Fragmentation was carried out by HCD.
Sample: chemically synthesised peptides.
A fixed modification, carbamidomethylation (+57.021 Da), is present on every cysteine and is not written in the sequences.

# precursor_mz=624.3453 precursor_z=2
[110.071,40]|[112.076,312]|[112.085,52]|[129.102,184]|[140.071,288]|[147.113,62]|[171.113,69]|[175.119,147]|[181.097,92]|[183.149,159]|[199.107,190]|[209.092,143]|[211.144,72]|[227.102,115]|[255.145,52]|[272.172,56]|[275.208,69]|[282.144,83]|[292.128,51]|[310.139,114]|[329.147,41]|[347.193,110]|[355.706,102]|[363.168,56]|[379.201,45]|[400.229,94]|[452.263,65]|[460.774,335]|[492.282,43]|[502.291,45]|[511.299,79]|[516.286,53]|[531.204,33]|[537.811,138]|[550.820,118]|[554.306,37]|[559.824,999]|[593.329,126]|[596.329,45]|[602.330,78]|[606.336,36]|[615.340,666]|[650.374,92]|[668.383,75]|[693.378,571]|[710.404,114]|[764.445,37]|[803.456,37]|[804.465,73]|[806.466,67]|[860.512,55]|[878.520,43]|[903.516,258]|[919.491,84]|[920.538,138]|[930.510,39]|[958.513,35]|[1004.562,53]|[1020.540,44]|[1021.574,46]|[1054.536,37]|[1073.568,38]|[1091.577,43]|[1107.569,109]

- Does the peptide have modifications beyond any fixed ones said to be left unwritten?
  Negative.

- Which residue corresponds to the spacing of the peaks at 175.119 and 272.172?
  The step is 97.053; proline (P) has residue mass 97.053 and matches it.

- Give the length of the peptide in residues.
  Its length is 12 residues.

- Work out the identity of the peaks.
  559.82 -> y11++, 615.34 -> prec-H2O++, 693.38 -> y7-NH3, 460.77 -> y9++, 903.52 -> y9-NH3, 199.11 -> a2, 183.15 -> int. PL-CO, 175.12 -> y1, 209.09 -> b2-H2O, 920.54 -> y9, 550.82 -> y11-H2O++, 227.10 -> b2, 310.14 -> b3-H2O, 710.40 -> y7, 347.19 -> y7-NH3++, 355.71 -> y7++, 400.23 -> y4, 511.30 -> y10++, 211.14 -> int. PL, 806.47 -> y8-NH3, 452.26 -> y9-NH3++, 272.17 -> y2, 1004.56 -> y10-NH3, 255.15 -> y2-NH3, 112.09 -> imm R-NH3, 502.29 -> y10-H2O++, 596.33 -> y6-NH3, 1073.57 -> b11, 958.51 -> b10-H2O

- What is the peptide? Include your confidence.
  * EPTPLPGRGAPR (99%)

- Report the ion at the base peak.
  The signal at m/z 559.824 is annotated y11++: the last 11 residues (PTPLPGRGAPR), charge 2+.

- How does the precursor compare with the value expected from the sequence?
  The expected m/z is 624.3464, making the error -1.7 ppm.

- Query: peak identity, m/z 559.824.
  That's y11++ at m/z 559.824, in other words the last 11 residues (PTPLPGRGAPR), charge 2+.

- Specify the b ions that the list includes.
  b2 and b11.